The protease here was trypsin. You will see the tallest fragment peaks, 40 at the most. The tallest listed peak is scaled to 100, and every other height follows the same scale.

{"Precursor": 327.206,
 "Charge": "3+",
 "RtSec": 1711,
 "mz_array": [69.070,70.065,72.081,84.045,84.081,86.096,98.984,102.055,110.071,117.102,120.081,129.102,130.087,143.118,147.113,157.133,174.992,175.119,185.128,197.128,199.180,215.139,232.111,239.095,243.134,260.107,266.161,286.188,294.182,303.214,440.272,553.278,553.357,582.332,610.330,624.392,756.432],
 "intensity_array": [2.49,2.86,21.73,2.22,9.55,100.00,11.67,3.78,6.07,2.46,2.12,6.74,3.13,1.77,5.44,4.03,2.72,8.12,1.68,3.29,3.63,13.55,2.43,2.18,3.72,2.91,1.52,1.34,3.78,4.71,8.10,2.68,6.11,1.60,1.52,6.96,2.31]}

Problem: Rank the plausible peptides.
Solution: LELALHKR, probability 99%

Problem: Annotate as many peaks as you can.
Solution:
* 175.119 = y1
* 303.214 = y2
* 440.272 = y3
* 553.357 = y4
* 624.392 = y5
* 243.134 = b2
* 286.188 = y2-NH3
* 215.139 = a2
* 157.133 = int. LA-CO
* 185.128 = int. LA
* 266.161 = int. HK
* 84.045 = E-H2O immonium
* 84.081 = K-NH3 immonium
* 86.096 = L/I immonium
* 102.055 = E immonium
* 110.071 = H immonium